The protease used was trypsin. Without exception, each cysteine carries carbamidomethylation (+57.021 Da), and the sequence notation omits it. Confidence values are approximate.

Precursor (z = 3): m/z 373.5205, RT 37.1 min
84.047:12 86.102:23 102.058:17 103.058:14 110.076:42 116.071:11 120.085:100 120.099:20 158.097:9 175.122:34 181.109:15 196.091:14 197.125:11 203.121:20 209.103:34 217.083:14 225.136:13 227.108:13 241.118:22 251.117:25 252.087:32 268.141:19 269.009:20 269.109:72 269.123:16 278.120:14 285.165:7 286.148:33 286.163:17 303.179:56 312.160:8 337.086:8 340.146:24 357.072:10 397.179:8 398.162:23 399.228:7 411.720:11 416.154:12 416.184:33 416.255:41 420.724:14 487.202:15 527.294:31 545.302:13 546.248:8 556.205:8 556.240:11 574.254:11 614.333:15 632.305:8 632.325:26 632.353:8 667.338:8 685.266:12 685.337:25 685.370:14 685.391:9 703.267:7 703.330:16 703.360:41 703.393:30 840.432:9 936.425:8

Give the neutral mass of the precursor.
Subtract 1.00728 from the m/z and multiply the result by 3: 1117.540 Da.

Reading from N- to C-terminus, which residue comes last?
Arginine, R.

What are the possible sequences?
- FMHASELQR 0.99

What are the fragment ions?
y1 (175.122) | y2 (303.179) | y3 (416.255) | y4 (545.302) | y5 (632.325) | y6 (703.360) | y7 (840.432) | y7^2 (420.724) | b5 (574.254) | y2-H2O (285.165) | y2-NH3 (286.148) | y3-NH3 (399.228) | y4-H2O (527.294) | y5-H2O (614.333) | y6-H2O (685.370) | y7-H2O^2 (411.720) | b3-H2O (398.162) | b5-H2O (556.240) | b6-H2O (685.266) | a2 (251.117) | a5 (546.248) | internal-MHA (340.146)